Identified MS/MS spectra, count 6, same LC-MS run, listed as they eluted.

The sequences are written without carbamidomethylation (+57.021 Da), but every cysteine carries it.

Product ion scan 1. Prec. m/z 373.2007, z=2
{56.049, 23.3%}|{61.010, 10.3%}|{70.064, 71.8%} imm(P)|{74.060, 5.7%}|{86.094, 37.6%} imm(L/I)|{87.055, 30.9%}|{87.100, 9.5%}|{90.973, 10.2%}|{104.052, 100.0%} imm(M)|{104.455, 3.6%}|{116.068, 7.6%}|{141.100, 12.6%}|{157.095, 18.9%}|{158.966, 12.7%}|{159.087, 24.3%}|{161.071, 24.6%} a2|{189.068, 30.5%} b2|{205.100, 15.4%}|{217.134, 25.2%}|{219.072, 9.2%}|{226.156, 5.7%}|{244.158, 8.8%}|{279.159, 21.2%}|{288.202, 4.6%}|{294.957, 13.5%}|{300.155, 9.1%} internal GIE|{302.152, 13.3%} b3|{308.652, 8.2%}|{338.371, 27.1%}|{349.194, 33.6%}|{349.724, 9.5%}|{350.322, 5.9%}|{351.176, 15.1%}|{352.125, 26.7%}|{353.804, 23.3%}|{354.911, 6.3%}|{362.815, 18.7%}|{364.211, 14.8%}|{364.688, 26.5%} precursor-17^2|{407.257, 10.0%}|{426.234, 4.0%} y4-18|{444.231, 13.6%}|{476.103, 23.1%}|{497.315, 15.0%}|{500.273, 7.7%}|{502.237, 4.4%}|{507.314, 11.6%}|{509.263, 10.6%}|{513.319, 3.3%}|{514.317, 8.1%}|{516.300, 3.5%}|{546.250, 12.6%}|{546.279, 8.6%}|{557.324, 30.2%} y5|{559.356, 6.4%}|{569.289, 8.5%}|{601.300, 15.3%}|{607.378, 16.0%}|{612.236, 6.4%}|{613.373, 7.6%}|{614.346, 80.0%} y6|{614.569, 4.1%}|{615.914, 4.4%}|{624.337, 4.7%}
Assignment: MGIEAPK
Estimated probability: 95%
Intensity explained: 39%
Protein's organism: Haloferax mediterranei

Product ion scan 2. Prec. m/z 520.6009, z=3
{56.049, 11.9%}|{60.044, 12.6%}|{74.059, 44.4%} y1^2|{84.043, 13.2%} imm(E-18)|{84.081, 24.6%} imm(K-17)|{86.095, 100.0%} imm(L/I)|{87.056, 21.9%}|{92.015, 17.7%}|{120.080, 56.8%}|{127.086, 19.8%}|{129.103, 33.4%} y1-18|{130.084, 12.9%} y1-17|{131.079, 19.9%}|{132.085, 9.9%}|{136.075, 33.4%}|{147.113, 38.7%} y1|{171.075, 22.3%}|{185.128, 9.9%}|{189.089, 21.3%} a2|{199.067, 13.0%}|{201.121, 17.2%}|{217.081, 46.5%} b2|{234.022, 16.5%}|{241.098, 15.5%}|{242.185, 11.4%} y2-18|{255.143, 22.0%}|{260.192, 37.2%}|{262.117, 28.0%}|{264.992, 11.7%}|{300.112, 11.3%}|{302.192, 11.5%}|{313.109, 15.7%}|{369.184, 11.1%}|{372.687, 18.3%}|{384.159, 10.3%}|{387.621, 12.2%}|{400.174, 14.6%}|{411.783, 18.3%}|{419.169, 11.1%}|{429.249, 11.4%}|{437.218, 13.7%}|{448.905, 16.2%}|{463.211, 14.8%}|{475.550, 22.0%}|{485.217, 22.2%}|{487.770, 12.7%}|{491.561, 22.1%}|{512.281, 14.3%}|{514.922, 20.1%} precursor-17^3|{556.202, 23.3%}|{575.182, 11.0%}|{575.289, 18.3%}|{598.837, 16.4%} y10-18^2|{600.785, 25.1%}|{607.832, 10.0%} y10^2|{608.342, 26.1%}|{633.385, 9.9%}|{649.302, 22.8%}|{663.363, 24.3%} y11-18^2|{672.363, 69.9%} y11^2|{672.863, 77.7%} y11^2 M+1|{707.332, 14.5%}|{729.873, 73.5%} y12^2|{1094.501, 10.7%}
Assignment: TDEQIREELGEIK
Estimated probability: 90%
Intensity explained: 43%
Protein's organism: Haloferax mediterranei

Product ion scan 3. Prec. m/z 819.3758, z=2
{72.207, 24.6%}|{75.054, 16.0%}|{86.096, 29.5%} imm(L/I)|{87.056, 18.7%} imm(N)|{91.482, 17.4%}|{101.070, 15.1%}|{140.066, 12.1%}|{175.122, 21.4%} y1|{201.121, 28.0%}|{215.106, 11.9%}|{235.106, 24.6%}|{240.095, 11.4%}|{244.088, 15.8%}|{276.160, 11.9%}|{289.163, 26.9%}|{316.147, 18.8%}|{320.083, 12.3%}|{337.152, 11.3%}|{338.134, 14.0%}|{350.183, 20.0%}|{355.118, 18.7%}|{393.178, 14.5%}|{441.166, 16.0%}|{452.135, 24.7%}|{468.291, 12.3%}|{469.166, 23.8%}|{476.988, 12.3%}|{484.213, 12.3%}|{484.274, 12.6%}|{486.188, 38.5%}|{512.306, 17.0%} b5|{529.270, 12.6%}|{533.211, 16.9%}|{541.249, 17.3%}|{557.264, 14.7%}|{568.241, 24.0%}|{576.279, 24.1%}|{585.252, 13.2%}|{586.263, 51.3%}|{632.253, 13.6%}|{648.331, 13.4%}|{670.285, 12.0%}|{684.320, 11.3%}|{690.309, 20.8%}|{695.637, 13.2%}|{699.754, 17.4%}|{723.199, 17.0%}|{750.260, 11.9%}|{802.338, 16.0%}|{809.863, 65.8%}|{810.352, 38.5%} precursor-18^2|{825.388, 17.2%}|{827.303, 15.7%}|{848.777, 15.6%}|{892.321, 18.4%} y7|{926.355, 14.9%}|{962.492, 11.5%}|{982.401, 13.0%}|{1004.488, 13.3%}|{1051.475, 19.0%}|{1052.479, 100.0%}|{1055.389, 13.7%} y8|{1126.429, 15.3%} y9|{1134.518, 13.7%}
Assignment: LAVDLAYEDDNDER
Estimated probability: 90%
Intensity explained: 14%
Protein's organism: Haloferax mediterranei

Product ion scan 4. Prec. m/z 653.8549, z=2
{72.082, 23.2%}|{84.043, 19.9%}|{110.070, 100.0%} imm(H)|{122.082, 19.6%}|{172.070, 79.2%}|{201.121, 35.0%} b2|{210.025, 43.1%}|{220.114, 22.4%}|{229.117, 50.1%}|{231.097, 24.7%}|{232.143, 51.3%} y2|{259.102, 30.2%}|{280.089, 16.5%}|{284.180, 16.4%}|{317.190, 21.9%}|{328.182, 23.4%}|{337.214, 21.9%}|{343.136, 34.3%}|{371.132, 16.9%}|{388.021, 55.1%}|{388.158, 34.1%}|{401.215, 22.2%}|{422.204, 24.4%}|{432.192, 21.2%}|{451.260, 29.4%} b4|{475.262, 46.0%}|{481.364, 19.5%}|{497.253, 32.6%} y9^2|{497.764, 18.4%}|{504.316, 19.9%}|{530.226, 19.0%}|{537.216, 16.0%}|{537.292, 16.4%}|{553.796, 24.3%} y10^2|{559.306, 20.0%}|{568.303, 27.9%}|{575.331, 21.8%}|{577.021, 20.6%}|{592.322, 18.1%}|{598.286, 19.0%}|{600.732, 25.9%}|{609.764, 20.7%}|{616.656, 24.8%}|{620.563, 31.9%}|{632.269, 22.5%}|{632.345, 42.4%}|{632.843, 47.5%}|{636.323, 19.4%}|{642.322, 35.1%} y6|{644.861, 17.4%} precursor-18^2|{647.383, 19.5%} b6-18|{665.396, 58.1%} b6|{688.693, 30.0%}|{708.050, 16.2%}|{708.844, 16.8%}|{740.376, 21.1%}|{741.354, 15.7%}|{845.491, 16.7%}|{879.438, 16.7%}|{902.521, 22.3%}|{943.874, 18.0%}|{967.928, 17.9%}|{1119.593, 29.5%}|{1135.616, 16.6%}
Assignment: SLLHLTPPTDGR
Estimated probability: 90%
Intensity explained: 23%

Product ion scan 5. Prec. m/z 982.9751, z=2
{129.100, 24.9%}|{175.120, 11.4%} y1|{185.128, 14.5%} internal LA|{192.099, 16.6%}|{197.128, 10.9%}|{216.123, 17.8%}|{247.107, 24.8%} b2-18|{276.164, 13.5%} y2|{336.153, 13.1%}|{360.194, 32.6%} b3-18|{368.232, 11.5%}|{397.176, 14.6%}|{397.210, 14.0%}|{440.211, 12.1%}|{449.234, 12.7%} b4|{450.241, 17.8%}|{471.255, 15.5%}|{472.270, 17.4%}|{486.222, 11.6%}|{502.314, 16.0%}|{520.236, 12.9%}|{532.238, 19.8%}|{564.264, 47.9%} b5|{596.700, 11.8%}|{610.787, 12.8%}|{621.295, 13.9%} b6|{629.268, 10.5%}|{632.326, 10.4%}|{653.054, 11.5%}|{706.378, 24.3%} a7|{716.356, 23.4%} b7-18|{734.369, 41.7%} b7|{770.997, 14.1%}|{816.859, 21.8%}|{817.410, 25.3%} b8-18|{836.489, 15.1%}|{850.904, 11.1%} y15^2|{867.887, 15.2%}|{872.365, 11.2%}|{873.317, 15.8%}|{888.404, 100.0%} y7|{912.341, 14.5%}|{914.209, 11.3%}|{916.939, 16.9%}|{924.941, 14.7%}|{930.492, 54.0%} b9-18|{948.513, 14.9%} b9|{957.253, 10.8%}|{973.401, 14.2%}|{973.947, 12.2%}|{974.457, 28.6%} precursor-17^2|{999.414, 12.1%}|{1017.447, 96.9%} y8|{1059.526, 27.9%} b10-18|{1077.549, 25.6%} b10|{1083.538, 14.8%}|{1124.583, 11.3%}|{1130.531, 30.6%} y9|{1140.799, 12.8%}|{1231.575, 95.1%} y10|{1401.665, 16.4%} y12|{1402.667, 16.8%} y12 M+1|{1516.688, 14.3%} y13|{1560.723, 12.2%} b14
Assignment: YTLADGLTIEPEQEETR
Estimated probability: 99%
Intensity explained: 61%
Protein's organism: Haloferax mediterranei

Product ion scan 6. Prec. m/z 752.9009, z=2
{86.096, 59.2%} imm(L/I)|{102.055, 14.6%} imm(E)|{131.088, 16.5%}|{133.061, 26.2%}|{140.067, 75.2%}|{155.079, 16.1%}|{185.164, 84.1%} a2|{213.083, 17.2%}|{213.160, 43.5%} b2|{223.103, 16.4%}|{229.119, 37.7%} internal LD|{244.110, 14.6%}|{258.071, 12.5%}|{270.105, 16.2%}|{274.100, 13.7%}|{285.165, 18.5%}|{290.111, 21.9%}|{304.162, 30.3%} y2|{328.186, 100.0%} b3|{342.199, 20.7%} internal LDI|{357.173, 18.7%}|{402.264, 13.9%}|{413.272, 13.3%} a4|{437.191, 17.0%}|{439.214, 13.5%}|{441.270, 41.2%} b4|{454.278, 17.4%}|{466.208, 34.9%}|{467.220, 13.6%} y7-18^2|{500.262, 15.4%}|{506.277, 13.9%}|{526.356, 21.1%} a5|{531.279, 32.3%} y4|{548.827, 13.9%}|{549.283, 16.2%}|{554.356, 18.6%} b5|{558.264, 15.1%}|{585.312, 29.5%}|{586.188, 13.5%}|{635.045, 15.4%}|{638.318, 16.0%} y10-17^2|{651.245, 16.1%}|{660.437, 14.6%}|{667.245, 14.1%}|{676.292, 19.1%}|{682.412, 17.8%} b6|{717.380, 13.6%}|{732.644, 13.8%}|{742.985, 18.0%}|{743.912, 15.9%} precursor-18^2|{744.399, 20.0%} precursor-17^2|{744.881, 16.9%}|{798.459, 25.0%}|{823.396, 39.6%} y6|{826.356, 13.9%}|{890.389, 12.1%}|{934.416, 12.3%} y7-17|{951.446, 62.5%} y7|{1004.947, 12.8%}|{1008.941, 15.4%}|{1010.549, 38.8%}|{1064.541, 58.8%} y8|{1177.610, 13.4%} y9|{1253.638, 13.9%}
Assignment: VLDILQYENIER
Estimated probability: 99%
Intensity explained: 50%
Protein's organism: Haloferax mediterranei

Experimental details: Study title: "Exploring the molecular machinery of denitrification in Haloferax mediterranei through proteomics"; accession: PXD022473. Taxonomy: Haloferax mediterranei ATCC 33500. The study characterises the membrane proteome of the haloarchaeon Haloferax mediterranei grown anaerobically with nitrate (denitrifying conditions). Membranes were solubilised with Triton X-100 into micelles, which were enriched for denitrification enzymes by two anion-exchange chromatography steps, and the crude extract and eluates were analysed by LC-MS/MS. The sample: strain: R-4 (ATCC 33500); material: membrane fraction (detergent micelles); genotype: wild type; treatment: anaerobic with 50 mM nitrate (denitrifying); time: 6 days anaerobic incubation; medium: 20% salt water with 0.5% yeast extract; extract: Triton X-100 solubilised membrane proteins; method: reversed-phase peptide LC, positive ESI QTOF, Auto MS/MS. The sample was digested using trypsin. Fragmentation = CID.